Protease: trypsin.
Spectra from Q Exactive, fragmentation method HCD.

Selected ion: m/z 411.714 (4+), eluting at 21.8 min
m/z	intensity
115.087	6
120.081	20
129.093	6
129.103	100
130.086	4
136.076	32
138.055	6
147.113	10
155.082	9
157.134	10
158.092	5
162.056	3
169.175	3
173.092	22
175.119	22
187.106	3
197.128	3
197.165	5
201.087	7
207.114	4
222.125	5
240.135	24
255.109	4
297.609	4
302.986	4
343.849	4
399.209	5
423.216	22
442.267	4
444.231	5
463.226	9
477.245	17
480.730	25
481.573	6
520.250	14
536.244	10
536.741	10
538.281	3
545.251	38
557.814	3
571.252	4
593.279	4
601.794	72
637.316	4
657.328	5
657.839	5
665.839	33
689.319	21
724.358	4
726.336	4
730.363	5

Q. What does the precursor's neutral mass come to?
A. From (m/z − 1.00728) × 4 we get 1642.827 Da.

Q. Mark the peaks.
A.
y1 +R 175.119
y4 +NST 477.245
y6 +PD 689.319
y7(2+) +R 423.216
y8(2+) +D 480.730
y9(2+) +E 545.251
y10(2+) +I 601.794
y11(2+) +K 665.839
y11(3+) 444.231
y12(2+) +E 730.363
b4 442.267
y1-17 158.092
y9-18(2+) 536.244
y9-17(2+) 536.741
y10-17(2+) 593.279
y11-17(2+) 657.328
a2 157.134
int. AE-28 173.092
int. AE 201.087

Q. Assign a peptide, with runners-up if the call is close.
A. {"LAEKIEDRPDNSTR": "almost certain"}

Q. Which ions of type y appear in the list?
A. y1, y4, y6, y7, y8, y9, y10, y11 and y12.

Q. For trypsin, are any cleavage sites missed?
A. 1, C-terminal to K4.